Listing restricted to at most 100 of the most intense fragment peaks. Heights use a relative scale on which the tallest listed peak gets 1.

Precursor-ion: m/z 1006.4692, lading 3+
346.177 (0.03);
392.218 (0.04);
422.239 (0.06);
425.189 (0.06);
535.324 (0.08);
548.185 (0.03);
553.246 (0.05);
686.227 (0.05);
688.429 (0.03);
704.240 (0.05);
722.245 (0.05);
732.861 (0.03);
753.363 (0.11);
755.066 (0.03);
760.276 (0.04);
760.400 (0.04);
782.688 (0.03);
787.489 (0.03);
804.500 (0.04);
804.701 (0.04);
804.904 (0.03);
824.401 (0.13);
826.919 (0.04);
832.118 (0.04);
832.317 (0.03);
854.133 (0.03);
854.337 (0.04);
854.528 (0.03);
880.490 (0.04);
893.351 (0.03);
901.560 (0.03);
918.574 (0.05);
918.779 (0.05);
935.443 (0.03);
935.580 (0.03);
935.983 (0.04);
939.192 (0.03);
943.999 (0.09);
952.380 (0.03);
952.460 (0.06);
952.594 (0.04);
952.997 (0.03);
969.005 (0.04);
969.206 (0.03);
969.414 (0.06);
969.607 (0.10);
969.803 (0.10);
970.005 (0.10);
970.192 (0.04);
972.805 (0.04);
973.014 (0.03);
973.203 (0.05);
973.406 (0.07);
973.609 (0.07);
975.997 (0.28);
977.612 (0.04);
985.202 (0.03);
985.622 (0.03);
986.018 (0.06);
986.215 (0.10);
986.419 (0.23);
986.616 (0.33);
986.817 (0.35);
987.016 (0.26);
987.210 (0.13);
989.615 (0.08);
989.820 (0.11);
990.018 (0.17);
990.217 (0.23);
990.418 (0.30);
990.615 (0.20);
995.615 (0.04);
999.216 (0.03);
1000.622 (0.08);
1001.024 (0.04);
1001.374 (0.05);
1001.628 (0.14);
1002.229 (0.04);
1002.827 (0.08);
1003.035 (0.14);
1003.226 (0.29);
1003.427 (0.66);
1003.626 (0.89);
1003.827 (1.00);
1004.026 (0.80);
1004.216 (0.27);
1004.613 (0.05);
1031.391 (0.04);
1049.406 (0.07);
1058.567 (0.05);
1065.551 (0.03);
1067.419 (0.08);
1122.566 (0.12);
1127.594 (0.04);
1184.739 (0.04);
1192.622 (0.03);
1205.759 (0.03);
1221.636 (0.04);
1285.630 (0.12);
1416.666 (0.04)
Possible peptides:
- STDEDSSPFTPPINLMYGLQASLQM(ox)MK	50%
- STDEDSSPFTPPINLMYGLQASLQMM(ox)K	40%
The peaks do not settle the modification site.
Precursor neutral mass: 3016.386 Da
Ion assignments, assuming the first:
425.19 y3
548.19 b5
553.25 y4
704.24 b7-H2O
722.25 b7
753.36 y6
760.40 y7-CH4SO
824.40 y7
935.44 y8-NH3
944.00 y17-CH4SO++
952.46 y8
976.00 y17++
1049.41 b10-H2O
1058.57 y10-CH4SO
1065.55 y9
1067.42 b10
1122.57 y10
1221.64 y11-CH4SO
1285.63 y11
1416.67 y12

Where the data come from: The biological source of the sample is Synechocystis sp. PCC 6803 substr. GT-I. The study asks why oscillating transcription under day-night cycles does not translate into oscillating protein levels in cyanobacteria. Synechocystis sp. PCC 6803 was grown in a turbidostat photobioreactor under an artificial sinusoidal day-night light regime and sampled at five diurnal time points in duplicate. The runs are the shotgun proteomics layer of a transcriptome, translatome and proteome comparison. The sample: strain: PCC 6803 substrain GT-I; material: cells; medium: BG-11; setting: turbidostat photobioreactor, artificial day-night light regime, 7% CO2. Digestion enzyme: trypsin. These are HCD spectra acquired on Q Exactive HF.